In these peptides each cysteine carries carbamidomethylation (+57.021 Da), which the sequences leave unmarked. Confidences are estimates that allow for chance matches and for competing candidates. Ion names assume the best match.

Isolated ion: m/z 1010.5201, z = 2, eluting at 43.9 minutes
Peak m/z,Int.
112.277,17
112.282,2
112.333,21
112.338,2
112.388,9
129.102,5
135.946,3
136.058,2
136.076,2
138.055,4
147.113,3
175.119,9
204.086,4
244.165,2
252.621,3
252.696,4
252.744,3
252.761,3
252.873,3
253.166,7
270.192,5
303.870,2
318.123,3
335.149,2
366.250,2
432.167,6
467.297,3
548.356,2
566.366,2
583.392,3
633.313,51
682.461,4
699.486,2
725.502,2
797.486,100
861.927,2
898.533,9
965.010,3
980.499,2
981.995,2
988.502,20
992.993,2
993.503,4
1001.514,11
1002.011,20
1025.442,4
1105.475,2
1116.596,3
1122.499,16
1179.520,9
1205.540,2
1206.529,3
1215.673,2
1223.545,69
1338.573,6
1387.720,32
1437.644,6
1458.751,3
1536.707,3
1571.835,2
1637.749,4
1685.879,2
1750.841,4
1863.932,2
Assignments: 797.486 [b7], 1223.545 [y11], 633.313 [y5], 1387.720 [b13], 1002.011 [p-NH3²⁺], 1122.499 [y10], 1001.514 [p-H2O²⁺], 175.119 [y1], 898.533 [b8], 253.166 [b2-NH3], 1338.573 [y12], 1437.644 [y13], 432.167 [y3-NH3], 270.192 [b2], 682.461 [b6], 1025.442 [y9], 1637.749 [y15], 1750.841 [y16], 1206.529 [y11-NH3], 318.123 [y2-NH3], 467.297 [b4-NH3], 1536.707 [y14], 1458.751 [b14], 583.392 [b5], 335.149 [y2], 1105.475 [y10-NH3], 1571.835 [b15], 1685.879 [b16], 366.250 [b3-NH3], 1215.673 [b11], 1205.540 [y11-H2O], 566.366 [b5-NH3], 136.076 [Y immonium]
Potential peptides:
1. LRLTVVDTPGYGDAINCR	very strong
PTMs: only the fixed ones | Precursor error: +2.4 ppm | Share of listed intensity explained: 73% | Cleavages seen: 14 of 17 | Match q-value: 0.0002 | Protein's organism: Homo sapiens | Measured neutral mass: 2019.026 Da

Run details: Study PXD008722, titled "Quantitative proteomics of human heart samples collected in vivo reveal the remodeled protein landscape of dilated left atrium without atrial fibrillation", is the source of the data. organism=Homo sapiens. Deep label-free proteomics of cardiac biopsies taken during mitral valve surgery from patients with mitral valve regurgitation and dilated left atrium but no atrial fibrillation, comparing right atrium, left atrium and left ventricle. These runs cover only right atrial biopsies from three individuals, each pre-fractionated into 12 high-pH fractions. Digest: trypsin. Precursors were fragmented using HCD; instrument: Q Exactive.